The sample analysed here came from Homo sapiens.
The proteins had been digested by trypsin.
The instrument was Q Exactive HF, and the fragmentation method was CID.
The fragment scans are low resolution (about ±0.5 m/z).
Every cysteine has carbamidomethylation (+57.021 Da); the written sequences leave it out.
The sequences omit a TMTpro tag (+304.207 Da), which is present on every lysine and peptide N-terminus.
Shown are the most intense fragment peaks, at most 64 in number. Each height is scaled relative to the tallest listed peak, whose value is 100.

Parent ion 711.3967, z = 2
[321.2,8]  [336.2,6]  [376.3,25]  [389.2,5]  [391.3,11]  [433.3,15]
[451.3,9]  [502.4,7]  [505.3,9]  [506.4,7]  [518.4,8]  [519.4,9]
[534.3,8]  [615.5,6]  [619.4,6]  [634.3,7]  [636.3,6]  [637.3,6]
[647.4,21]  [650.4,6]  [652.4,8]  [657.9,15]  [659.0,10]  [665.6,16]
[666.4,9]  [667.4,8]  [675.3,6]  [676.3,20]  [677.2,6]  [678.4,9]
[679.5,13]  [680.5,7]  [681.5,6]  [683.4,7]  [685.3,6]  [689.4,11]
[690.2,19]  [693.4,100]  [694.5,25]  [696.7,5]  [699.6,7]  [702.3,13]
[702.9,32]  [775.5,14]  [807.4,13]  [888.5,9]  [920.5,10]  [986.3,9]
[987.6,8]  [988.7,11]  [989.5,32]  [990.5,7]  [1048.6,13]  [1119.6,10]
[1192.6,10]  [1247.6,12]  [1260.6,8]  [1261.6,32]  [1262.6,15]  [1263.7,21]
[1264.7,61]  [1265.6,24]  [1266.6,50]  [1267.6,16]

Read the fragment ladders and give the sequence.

For the precursor at m/z 711.3967 in charge state 2+, the neutral mass is 1420.779 Da.

y series read C-terminus first; origin at water plus a proton (19.018):
y 502.4: +483.4 = an unassigned stretch
y 615.5: +113.1 = L/I
y 775.5: +160.0 = C(+57.02)
y 888.5: +113.0 = L/I
y 989.5: +101.0 = T
Beyond the last y ion, up to the whole peptide (MH+): 432.3 = Q with the terminal +304.21

The b series is read from the N-terminus and starts from a proton (1.007):
b1 433.3: +432.3 = Q with the terminal +304.21
b2 534.3: +101.0 = T
b3 647.4: +113.1 = L/I
b4 807.4: +160.0 = C(+57.02)
b5 920.5: +113.1 = L/I
b6 1048.6: +128.1 = Q
b7 1119.6: +71.0 = A
b8 1247.6: +128.0 = Q
The whole peptide (MH+ - H2O) lies 156.2 above the last b ion, matching R

QTLCLQAQR, calculated mass 1420.778 Da, is the peptide that was matched. The steps do not tell L from I, so the letters chosen there are not shown by the ladders.

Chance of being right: 99%
Identified fragments: 433.3 (b1) | 502.4 (y4) | 534.3 (b2) | 615.5 (y5) | 619.4 (a3) | 647.4 (b3) | 702.3 (precursor-H2O^2+) | 775.5 (y6) | 807.4 (b4) | 888.5 (y7) | 920.5 (b5) | 989.5 (y8) | 990.5 (y8 M+1) | 1048.6 (b6) | 1119.6 (b7) | 1247.6 (b8)